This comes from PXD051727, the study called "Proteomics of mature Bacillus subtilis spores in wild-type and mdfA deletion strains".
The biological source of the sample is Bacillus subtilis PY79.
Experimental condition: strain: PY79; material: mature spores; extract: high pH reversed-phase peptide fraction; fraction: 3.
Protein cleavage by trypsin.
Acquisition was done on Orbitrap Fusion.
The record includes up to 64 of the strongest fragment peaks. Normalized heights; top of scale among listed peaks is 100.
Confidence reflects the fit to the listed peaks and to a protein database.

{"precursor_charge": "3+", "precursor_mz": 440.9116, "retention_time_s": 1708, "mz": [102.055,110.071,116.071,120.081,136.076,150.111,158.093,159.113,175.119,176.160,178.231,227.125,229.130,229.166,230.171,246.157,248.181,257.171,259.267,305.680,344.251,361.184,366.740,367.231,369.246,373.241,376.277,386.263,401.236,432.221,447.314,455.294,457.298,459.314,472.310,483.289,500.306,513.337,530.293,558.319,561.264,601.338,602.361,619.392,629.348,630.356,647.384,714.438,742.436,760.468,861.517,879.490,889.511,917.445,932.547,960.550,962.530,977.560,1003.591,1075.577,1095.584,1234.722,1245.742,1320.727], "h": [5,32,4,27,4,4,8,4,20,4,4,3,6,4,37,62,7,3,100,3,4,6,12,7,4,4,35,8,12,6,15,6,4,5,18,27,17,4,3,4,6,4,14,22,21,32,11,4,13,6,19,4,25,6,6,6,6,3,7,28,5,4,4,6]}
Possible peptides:
  (+229.16)-RNFIEAN(+0.98)AR (firm)
Modified residues: a TMT 6/10/11-plex tag on the N-terminus and deamidation on N7
Formula: C54[13C]4H94N17[15N]O17
Calculated monoisotopic mass: 1319.7149 Da
Mass error: -1.4 ppm
Share of listed intensity explained: 47%
Bond coverage: 6 of 8
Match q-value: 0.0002
Source protein: DNA gyrase subunit B (gyrB, P05652)
Position in protein: 623-631
Organism: Bacillus subtilis
Residues the ladder does not order: R1-F3
Peaks accounted for:
102.055  immonium E
120.081  immonium F
158.093  y1-NH3
175.119  y1
229.130  y2-NH3
230.171  tag ion
246.157  y2
361.184  y3
432.221  y4
483.289  b2-NH3
561.264  y5
619.392  a3
630.356  b3-NH3
647.384  b3
760.468  b4
861.517  a5
889.511  b5
917.445  y8-H2O
932.547  a6
960.550  b6
1075.577  b7
1320.727  p